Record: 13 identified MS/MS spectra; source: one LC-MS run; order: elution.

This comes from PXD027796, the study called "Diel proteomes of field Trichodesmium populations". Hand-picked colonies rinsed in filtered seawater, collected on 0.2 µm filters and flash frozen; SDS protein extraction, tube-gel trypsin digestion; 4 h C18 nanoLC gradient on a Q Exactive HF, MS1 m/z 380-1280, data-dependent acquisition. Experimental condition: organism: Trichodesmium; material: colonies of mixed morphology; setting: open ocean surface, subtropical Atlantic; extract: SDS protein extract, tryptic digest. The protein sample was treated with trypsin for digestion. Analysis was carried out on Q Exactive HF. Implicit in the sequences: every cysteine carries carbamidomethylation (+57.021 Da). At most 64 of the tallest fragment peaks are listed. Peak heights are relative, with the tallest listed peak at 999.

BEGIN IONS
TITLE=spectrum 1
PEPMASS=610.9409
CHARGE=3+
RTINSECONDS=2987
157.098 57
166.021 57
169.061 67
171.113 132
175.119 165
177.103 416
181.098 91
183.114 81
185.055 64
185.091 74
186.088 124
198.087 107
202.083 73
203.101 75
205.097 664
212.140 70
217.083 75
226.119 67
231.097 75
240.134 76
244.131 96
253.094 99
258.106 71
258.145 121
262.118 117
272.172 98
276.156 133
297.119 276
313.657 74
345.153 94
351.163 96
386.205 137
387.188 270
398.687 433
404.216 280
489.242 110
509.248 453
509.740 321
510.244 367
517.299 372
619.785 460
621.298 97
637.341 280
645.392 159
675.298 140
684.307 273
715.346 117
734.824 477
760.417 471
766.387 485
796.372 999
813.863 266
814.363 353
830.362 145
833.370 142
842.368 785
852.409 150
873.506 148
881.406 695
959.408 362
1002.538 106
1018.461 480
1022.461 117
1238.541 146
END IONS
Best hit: FGGTTEGYHDEKGNYR (99%)
Interpreted peaks:
175.119,y1
177.103,a2
185.091,TT-H2O internal
203.101,TT internal
205.097,b2
231.097,TE internal
240.134,EK-H2O internal
253.094,HD internal
258.145,EK internal
262.118,b3
345.153,b4-H2O
509.248,y4
509.740,y8^2+
510.244,y8^2+ M+1
619.785,y10^2+
637.341,y5
675.298,y11-H2O^2+
684.307,y11^2+
734.824,y12^2+
766.387,y6
813.863,y14^2+
814.363,y14^2+ M+1
833.370,y15-H2O^2+
842.368,y15^2+
881.406,y7
1018.461,y8
1238.541,y10

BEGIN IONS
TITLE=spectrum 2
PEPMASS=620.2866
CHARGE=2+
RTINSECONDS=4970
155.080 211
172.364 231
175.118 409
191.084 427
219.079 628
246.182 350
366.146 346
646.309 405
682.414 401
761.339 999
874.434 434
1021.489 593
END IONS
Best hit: M[Oxidation]AFLDGSPTER (99%)
Interpreted peaks:
155.080,b2-CH4SO
175.118,y1
191.084,a2
219.079,b2
366.146,b3
646.309,y6
761.339,y7
1021.489,y9

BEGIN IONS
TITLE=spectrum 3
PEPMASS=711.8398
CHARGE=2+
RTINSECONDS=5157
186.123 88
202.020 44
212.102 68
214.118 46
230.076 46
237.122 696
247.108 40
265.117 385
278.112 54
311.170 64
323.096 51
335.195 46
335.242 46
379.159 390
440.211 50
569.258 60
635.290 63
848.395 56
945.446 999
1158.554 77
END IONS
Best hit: TYNVPNVEETEK (90%)
Interpreted peaks:
186.123,NV-CO internal
212.102,PN internal
214.118,NV internal
237.122,a2
247.108,b2-H2O
265.117,b2
278.112,YN internal
311.170,NVP internal
379.159,b3
440.211,PNVE internal
635.290,y5
848.395,y7
945.446,y8
1158.554,y10

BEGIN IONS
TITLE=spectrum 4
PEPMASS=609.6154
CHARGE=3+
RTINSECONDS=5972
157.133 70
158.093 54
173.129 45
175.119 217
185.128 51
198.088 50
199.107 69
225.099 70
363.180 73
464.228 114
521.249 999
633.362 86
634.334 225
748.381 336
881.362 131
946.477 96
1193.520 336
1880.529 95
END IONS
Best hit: YGYLHSCPTNLGTGMR (90%)
Interpreted peaks:
158.093,y1-NH3
175.119,y1
199.107,PT internal
225.099,HS internal
363.180,y3
464.228,y4
521.249,y5
634.334,y6
748.381,y7
881.362,b7
946.477,y9

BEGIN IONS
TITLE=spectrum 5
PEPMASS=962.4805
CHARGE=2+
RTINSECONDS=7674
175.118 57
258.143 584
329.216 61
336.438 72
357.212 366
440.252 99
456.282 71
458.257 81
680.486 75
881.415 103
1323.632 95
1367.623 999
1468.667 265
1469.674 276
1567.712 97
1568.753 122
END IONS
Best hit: TGVVVTPGNAFGSGGEGYVR (90%)
Interpreted peaks:
175.118,y1
258.143,b3
329.216,a4
357.212,b4
456.282,b5
881.415,y9
1367.623,y14
1468.667,y15
1469.674,b17-H2O

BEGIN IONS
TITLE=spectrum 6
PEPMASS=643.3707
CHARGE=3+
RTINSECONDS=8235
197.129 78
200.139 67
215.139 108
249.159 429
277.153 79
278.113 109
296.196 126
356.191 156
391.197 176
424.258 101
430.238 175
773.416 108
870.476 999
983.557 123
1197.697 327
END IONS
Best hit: IYNLQVTIIPTNKPTGR (90%)
Interpreted peaks:
197.129,TI-H2O internal
215.139,TI internal
249.159,a2
277.153,b2
278.113,YN internal
356.191,NLQ internal
391.197,b3
430.238,y4
773.416,y7
870.476,y8
983.557,y9
1197.697,y11

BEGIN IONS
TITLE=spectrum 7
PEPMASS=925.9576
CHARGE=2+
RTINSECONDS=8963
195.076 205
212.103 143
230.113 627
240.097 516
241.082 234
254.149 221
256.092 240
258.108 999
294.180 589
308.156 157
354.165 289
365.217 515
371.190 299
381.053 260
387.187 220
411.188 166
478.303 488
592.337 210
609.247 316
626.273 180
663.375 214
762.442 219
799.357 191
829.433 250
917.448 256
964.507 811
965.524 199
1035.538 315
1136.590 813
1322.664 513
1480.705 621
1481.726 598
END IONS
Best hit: QELGTDATASDVANLAFK (99%)
Interpreted peaks:
230.113,a2
240.097,b2-H2O
241.082,b2-NH3
258.108,b2
294.180,y2
354.165,b3-NH3
365.217,y3
371.190,b3
387.187,LGTD internal
411.188,b4-NH3
478.303,y4
592.337,y5
626.273,b6-H2O
663.375,y6
762.442,y7
799.357,b8-NH3
917.448,p-NH3^2+
964.507,y9
1035.538,y10
1136.590,y11
1322.664,y13
1480.705,y15

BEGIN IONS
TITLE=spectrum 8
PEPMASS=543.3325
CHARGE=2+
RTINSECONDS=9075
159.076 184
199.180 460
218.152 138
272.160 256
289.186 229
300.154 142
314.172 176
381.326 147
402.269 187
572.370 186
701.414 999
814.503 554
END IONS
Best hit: SAIIEAVLAAK (99%)
Interpreted peaks:
159.076,b2
218.152,y2
272.160,b3
289.186,y3
300.154,EAV internal
314.172,IEA internal
402.269,y4
572.370,y6
701.414,y7
814.503,y8

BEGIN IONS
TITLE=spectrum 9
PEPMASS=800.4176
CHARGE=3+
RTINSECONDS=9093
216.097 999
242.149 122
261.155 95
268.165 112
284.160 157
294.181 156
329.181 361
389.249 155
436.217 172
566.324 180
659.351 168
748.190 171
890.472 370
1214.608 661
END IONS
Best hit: TNLQYPGLANIPSHLEFDKNK (90%)
Interpreted peaks:
216.097,b2
242.149,LQ internal
261.155,y2
268.165,PGL internal
329.181,b3
389.249,y3
566.324,PGLANI internal
890.472,y16^2+
1214.608,y10

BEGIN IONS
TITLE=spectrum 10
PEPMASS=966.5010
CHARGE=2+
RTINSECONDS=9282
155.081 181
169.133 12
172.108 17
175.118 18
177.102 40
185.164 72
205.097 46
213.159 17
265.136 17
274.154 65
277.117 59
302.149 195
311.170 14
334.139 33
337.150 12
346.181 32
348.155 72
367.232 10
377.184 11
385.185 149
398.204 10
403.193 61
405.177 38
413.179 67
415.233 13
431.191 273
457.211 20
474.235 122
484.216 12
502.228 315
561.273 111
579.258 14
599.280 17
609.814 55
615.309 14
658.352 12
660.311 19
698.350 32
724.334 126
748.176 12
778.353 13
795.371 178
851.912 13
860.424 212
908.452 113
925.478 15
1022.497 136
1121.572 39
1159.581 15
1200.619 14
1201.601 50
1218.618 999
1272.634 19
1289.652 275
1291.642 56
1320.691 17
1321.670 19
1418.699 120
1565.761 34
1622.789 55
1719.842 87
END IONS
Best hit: LVPGFEAPVNLAYSQGNR (99%)
Interpreted peaks:
155.081,PG internal
175.118,y1
177.102,GF-CO internal
185.164,a2
205.097,GF internal
213.159,b2
277.117,FE internal
302.149,PGF internal
311.170,PVN internal
334.139,GFE internal
346.181,y3
348.155,FEA internal
367.232,b4
405.177,GFEA internal
431.191,PGFE internal
457.211,y4-NH3
474.235,y4
502.228,PGFEA internal
561.273,y5
599.280,PGFEAP internal
609.814,y11^2+
658.352,PVNLAY internal
724.334,y6
778.353,y7-NH3
795.371,y7
851.912,y16-NH3^2+
860.424,y16^2+
908.452,y8
1022.497,y9
1121.572,y10
1200.619,y11-H2O
1201.601,y11-NH3
1218.618,y11
1272.634,y12-NH3
1289.652,y12
1418.699,y13
1565.761,y14
1622.789,y15
1719.842,y16

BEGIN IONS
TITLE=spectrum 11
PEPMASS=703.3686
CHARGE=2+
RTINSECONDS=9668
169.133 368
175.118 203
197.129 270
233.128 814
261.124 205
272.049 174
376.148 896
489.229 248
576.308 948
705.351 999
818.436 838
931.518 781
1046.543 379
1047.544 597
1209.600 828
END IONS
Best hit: VPYDLLESISNR (99%)
Interpreted peaks:
169.133,a2
175.118,y1
197.129,b2
233.128,PY-CO internal
261.124,PY internal
376.148,PYD internal
489.229,PYDL internal
576.308,y5
705.351,y6
818.436,y7
931.518,y8
1046.543,y9
1209.600,y10

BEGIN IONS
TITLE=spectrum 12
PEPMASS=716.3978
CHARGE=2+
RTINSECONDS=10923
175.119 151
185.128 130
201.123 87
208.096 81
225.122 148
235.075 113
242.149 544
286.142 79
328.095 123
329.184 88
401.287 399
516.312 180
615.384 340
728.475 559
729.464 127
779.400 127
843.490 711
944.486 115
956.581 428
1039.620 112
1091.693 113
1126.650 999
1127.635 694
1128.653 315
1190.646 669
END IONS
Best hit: IQSM[Oxidation]LDIVDLIR (99%)
Interpreted peaks:
175.119,y1
225.122,b2-NH3
235.075,SM[Oxidation] internal
242.149,b2
329.184,b3
401.287,y3
516.312,y4
615.384,y5
728.475,y6
843.490,y7
956.581,y8
1039.620,y9-CH4SO
1126.650,y10-CH4SO
1190.646,y10

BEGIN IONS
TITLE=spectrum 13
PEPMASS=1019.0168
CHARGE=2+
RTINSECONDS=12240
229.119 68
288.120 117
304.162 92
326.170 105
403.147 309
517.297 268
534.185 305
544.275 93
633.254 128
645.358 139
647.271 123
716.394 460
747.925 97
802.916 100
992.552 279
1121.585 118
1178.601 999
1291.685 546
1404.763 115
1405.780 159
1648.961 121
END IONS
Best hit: VDTDAMLIGEYIAQQLEK (90%)
Interpreted peaks:
288.120,TDA internal
403.147,DTDA internal
517.297,y4
633.254,b6
645.358,y5
716.394,y6
992.552,y8
1121.585,y9
1178.601,y10
1291.685,y11
1404.763,y12